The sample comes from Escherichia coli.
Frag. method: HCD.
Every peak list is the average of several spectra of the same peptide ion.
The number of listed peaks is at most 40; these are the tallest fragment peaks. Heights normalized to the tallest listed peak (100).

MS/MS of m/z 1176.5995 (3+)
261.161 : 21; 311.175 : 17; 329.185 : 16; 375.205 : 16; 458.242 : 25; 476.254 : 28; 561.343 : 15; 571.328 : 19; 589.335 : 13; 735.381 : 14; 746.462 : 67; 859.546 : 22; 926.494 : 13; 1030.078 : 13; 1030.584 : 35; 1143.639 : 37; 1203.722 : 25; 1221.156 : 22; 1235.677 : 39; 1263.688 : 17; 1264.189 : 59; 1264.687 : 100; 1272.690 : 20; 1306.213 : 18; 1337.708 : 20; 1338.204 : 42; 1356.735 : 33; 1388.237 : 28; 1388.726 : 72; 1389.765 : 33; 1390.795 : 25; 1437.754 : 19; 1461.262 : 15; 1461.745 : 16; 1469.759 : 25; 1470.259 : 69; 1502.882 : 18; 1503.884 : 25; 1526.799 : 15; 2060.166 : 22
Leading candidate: FLN(deam)TLYTM(ox)GPSPEPN(deam)MTILWSEKLPLNFKK
P(correct): 0.90
Mods: deamidation on N3, oxidation on M8 and deamidation on N15
Elemental formula: C164H251N35O47S2
Share of listed intensity explained: 73%
Backbone bonds with an ion: 13 of 29
Protein's organism: Escherichia coli
Stretches of unproven order: F1-L2, N3-L5, P10-S11, P12-E13, P14-I18, S21-K23, P25-K30
Fragment ions:
| m/z | ion |
|---|---|
| 261.16 | b2 |
| 375.21 | int LNF |
| 735.38 | b6-H2O |
| 746.46 | y6 |
| 859.55 | y7 |
| 1030.58 | y17²⁺ |
| 1143.64 | y19²⁺ |
| 1203.72 | y10 |
| 1235.68 | y21²⁺ |
| 1264.19 | y22²⁺ |
| 1264.69 | y22²⁺ 13C |
| 1337.71 | y23²⁺ |
| 1338.20 | y23²⁺ 13C |
| 1388.24 | y24²⁺ |
| 1388.73 | y24²⁺ 13C |
| 1389.77 | y11 |
| 1437.75 | y25-CH4SO²⁺ |
| 1461.26 | y25-NH3²⁺ |
| 1461.75 | y25-NH3²⁺ 13C |
| 1469.76 | y25²⁺ |
| 1470.26 | y25²⁺ 13C |
| 1502.88 | y12 |
| 1503.88 | y12 13C |
| 2060.17 | y17 |